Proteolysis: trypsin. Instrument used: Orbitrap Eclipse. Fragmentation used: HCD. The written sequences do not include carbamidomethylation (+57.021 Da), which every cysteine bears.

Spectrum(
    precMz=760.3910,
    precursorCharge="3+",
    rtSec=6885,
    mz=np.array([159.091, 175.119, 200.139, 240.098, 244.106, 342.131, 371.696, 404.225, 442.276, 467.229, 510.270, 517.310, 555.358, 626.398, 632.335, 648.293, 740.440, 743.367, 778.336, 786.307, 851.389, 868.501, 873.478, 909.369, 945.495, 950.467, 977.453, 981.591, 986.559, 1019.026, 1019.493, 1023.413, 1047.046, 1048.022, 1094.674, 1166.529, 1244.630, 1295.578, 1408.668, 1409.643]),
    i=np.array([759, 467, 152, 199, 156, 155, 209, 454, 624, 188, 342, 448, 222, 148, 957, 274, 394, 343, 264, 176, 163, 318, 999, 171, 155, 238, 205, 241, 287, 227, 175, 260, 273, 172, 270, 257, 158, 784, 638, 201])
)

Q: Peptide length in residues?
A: It has 20 residues.

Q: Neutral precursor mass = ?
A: It comes to 2278.151 Da, via (m/z − 1.00728) × 3.

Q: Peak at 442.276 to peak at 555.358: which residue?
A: Observed 113.082, residue mass 113.084, matched to leucine or isoleucine (L/I).

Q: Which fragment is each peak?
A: 159.091: imm(W) | 175.119: y1 | 244.106: b2 | 442.276: y4 | 555.358: y5 | 626.398: y6 | 740.440: y7 | 868.501: y8 | 981.591: y9 | 1047.046: y19^2+ | 1094.674: y10

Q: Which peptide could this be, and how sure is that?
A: WGFDDEANHLLLQNALPAVR 99%

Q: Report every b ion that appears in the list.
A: b2.